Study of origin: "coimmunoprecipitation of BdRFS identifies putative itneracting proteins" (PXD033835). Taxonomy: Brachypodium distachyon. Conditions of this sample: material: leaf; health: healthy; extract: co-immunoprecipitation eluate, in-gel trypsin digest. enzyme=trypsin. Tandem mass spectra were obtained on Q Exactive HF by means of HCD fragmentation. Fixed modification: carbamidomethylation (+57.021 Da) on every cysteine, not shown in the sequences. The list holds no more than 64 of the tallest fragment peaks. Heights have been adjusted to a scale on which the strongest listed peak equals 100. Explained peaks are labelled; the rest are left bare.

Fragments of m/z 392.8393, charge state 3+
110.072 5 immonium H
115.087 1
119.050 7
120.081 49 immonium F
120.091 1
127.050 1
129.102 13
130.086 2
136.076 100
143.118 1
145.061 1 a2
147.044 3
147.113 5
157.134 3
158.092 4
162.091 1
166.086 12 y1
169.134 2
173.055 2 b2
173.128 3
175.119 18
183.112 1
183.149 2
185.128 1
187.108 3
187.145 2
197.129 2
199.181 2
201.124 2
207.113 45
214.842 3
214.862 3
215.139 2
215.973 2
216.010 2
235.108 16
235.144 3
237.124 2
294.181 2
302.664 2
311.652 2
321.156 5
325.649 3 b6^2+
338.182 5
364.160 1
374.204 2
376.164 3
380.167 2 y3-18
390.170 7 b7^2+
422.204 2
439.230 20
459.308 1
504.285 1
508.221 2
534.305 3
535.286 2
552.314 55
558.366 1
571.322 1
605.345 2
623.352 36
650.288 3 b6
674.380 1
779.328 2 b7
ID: DGDKPHEMTF
Confidence: 90%
Elemental formula: C50H73N13O18S
Theoretical neutral mass: 1175.4917 Da
Mass error: +3.7 ppm
Matched intensity: 18%
Backbone bonds with an ion: 4 of 9
Residues whose order the peaks leave open: D1-G2, D3-H6, M8-T9